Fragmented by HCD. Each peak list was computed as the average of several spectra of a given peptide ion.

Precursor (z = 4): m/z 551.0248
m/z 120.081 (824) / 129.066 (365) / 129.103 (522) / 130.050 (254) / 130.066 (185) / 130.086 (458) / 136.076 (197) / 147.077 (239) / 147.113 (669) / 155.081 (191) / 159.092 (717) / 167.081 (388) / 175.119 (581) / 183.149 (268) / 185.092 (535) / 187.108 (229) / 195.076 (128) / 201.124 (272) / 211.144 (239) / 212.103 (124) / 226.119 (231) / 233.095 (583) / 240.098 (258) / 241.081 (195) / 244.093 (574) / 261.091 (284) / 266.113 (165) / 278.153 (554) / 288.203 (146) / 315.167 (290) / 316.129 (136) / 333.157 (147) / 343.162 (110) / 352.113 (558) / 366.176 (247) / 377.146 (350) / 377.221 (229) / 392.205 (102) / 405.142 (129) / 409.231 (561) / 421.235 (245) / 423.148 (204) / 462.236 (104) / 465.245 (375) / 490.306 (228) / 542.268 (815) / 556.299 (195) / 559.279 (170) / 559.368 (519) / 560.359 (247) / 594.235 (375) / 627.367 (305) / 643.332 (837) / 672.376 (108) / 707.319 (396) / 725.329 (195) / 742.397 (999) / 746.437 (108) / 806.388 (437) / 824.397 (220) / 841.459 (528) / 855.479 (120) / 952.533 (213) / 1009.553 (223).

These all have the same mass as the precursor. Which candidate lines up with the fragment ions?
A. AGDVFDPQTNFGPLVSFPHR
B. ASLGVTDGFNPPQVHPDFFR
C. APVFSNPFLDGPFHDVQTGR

A. Count of matched b and y ions: 11 for A, 1 for B and 1 for C.

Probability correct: 0.99
Peak assignments:
  120.081 imm F
  129.066 b2
  175.119 y1
  244.093 b3
  315.167 a4
  343.162 b4
  392.205 y3-NH3
  409.231 y3
  556.299 y4
  643.332 y5
  742.397 y6
  855.479 y7
  952.533 y8
  1009.553 y9